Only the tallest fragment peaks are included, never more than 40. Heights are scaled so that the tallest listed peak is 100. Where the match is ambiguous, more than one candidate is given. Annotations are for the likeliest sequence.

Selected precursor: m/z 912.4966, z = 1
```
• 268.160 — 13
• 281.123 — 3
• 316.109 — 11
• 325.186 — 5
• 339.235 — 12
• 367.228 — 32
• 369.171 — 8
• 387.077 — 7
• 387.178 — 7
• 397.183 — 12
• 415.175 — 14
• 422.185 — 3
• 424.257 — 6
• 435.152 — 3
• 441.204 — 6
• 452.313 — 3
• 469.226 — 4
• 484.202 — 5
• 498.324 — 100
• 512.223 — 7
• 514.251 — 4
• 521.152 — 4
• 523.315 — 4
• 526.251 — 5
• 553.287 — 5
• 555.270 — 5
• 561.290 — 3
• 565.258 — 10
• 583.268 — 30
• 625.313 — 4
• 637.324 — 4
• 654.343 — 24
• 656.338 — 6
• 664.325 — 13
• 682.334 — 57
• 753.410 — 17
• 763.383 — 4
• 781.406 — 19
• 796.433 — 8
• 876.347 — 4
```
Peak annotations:
498.324 y5
316.109 b3 +EEG
415.175 b4 +V
512.223 b5 +P
583.268 b6 +A
682.334 b7 +V
781.406 b8 +V
397.183 b4-H2O
565.258 b6-H2O
664.325 b7-H2O
763.383 b8-H2O
387.178 a4
555.270 a6
654.343 a7
753.410 a8
268.160 internal-VPA
325.186 internal-GVPA
367.228 internal-VPAV
Best candidate: EEGVPAVVI (99%)
Calculated mass: 911.4964 Da | Precursor error: -7.8 ppm | Backbone bonds with an ion: 6 of 8 | From protein: Plastin-2 (LCP1, P13796) | Species: Homo sapiens | Precursor neutral mass: 911.489 Da

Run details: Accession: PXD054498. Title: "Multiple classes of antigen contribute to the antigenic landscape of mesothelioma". This sample is of Homo sapiens origin. Conditions of this sample: material: pleural effusion cells; clinical group: epithelioid malignant pleural mesothelioma; extract: HLA class I peptides (W6/32 immunoprecipitation). Take into account that no protease digestion was applied to these peptides. Acquired on Bruker Daltonics timsTOF series.